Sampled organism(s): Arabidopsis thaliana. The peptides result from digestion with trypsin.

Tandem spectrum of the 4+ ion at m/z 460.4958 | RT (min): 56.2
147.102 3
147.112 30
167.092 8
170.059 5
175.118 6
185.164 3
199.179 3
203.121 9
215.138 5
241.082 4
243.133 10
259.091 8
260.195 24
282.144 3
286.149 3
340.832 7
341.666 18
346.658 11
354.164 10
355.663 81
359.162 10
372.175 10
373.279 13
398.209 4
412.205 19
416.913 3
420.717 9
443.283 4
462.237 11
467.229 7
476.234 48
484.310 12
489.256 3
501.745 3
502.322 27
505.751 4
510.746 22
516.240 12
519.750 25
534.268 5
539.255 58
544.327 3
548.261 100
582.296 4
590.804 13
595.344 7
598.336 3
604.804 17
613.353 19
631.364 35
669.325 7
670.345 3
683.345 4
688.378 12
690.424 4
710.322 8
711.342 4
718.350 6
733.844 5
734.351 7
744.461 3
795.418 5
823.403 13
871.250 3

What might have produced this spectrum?
ERTEH[+57.0215]IQSGLEELIK
Probability: 85%
Could also be: anything else (prob. 15%)

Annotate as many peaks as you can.
- 147.112: y1 +K
- 260.195: y2 +I
- 373.279: y3 +L
- 502.322: y4 +E
- 631.364: y5 +E
- 286.149: b2 +ER
- 516.240: b4 +TE
- 710.322: b5 +H[+57.0215]
- 355.663: b5 2+
- 823.403: b6 +I
- 412.205: b6 2+
- 476.234: b7 2+ +Q
- 519.750: b8 2+ +S
- 548.261: b9 2+ +G
- 604.804: b10 2+ +L
- 669.325: b11 2+ +E
- 733.844: b12 2+ +E
- 484.310: y4-H2O
- 613.353: y5-H2O
- 346.658: b5-H2O 2+
- 467.229: b7-H2O 2+
- 510.746: b8-H2O 2+
- 539.255: b9-H2O 2+
- 215.138: internal-LE-CO
- 241.082: internal-EE-H2O
- 243.133: internal-LE
- 259.091: internal-EE
- 354.164: internal-LEE-H2O
- 372.175: internal-LEE
- 734.351: b12 2+ M+1

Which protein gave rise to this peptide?
Calcium-binding EF hand family protein (AN1_LOCUS2300, A0A654ECX6), residues 744 to 758 (not unique: other genes encoding it, 3).